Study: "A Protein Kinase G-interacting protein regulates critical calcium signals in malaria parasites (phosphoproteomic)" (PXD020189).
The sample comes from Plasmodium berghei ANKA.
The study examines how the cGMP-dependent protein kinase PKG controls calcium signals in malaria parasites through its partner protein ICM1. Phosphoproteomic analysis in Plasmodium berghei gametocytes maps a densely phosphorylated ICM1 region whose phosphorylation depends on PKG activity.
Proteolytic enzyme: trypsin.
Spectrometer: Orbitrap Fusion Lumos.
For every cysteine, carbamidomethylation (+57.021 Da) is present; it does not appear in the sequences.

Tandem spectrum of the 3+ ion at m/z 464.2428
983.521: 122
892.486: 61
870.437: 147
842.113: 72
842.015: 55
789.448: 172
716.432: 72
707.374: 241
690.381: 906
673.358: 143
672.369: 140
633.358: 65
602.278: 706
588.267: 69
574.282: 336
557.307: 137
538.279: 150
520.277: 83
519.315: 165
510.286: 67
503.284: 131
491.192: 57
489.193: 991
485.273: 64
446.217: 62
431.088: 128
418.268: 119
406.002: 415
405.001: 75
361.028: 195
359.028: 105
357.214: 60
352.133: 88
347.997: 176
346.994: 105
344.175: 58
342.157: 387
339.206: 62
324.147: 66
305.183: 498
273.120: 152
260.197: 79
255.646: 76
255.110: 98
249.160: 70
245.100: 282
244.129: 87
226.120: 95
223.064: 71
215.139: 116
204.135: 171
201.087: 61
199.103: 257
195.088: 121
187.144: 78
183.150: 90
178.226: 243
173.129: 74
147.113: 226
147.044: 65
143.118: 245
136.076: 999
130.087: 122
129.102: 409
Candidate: HGFM(+15.99)LVGNTLTGK
Chance of being right: 0.99
Modified residues: oxidation on M4 | Chemical formula: C61H99N17O18S | Monoisotopic mass: 1389.7075 Da | Bond coverage: 11 of 12 | Source protein: Dynein heavy chain, putative (PBANKA_0416100, A0A509AED0) | Order not fixed by the main ion series: H1-G2
Identified fragments: 129.102 -> y1-H2O | 130.087 -> y1-NH3 | 147.113 -> y1 | 187.144 -> int(TL-CO) | 195.088 -> b2 | 204.135 -> y2 | 215.139 -> int(TL) | 245.100 -> b4 2+ | 255.110 -> int(GNT-H2O) | 273.120 -> int(GNT) | 305.183 -> y3 | 324.147 -> b3-H2O | 342.157 -> b3 | 352.133 -> int(GFM(+15.99)) | 418.268 -> y4 | 489.193 -> b4 | 519.315 -> y5 | 538.279 -> b5-CH4SO | 574.282 -> a5 | 602.278 -> b5 | 633.358 -> y6 | 672.369 -> y7-H2O | 673.358 -> y7-NH3 | 690.381 -> y7 | 789.448 -> y8